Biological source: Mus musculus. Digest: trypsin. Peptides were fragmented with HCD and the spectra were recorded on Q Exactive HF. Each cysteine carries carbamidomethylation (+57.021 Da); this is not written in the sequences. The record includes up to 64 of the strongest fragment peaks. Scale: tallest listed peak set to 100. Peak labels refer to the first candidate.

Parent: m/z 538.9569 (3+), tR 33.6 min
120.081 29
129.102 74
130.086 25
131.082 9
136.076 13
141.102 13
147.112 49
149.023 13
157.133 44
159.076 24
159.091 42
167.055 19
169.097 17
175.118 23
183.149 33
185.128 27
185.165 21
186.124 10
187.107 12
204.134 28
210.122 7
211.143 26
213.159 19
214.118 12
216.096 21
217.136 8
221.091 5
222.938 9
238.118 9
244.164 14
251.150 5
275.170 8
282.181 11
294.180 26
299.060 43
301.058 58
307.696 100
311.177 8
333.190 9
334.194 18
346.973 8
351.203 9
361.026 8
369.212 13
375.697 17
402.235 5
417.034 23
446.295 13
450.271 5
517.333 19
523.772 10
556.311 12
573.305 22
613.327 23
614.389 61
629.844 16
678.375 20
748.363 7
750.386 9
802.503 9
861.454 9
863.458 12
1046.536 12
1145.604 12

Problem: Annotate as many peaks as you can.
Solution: y1 at 147.112, y2 at 204.134, y3 at 275.170, y10 at 1046.536, y10^2 at 523.772, y11 at 1145.604, y11^2 at 573.305, y12^2 at 629.844, y13^2 at 678.375, b2 at 159.076, y1-H2O at 129.102, y1-NH3 at 130.086, y2-H2O at 186.124, y2-NH3 at 187.107, a2 at 131.082

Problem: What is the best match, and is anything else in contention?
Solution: TGTPLVTMRPASQAGK
Conf.: very strong, 99%

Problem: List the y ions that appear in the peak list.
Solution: y1, y2, y3, y10, y11, y12 and y13.